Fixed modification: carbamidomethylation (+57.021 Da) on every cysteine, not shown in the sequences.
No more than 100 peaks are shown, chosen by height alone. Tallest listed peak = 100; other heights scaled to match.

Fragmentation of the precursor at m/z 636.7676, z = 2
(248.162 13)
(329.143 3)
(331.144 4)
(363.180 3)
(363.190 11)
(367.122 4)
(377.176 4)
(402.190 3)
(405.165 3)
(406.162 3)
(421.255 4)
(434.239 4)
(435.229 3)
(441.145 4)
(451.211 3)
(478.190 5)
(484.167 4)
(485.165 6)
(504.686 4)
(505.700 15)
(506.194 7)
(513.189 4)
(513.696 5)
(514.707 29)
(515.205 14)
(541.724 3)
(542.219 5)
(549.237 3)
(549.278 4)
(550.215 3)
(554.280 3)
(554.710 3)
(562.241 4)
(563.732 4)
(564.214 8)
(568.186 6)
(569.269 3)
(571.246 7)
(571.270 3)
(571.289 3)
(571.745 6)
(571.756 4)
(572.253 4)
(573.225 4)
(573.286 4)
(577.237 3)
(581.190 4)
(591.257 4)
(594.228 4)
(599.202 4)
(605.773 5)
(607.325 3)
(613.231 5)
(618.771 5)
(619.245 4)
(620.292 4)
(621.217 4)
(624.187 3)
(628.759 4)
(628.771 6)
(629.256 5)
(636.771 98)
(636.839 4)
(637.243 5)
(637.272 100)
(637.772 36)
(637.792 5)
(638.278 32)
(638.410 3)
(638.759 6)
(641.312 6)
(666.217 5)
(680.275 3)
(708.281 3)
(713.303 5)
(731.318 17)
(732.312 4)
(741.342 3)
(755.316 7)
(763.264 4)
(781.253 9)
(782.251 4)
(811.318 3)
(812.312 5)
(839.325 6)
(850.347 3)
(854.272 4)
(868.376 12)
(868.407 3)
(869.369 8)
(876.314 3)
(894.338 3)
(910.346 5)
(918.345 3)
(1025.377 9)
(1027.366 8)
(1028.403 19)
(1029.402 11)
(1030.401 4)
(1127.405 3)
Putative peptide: MICHCHADTK - confident
Formula: C50H81N17O16S3
Precursor mass error: -0.2 ppm
Observed mass: 1271.521 Da
Specificity: one end was not made by the enzyme
Ions assigned: 248.162 (y2), 363.190 (y3), 377.176 (a3), 405.165 (b3), 505.700 (y8-H2O 2+), 506.194 (y8-NH3 2+), 513.189 (b8 2+), 514.707 (y8 2+), 515.205 (y8 2+ 13C), 542.219 (b4), 554.710 (b9-H2O 2+), 562.241 (y9-H2O 2+), 571.246 (y9 2+), 571.289 (y5), 571.745 (y9 2+ 13C), 636.771 (precursor 2+), 637.272 (precursor 2+ 13C), 637.772 (precursor 2+ 13C2), 638.278 (precursor 2+ 13C3), 713.303 (y6-H2O), 731.318 (y6), 811.318 (a6), 839.325 (b6), 850.347 (y7-H2O), 868.376 (y7), 910.346 (b7), 1025.377 (b8), 1028.403 (y8), 1029.402 (y8 13C), 1030.401 (y8 13C2)

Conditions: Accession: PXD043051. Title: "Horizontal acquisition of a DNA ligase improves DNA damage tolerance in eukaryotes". Organism(s): Adineta vaga. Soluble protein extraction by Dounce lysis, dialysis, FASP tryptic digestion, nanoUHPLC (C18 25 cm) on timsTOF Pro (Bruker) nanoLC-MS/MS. Experimental condition: material: whole animal soluble protein extract. Proteolytic enzyme: trypsin. The instrument in this experiment was timsTOF Pro.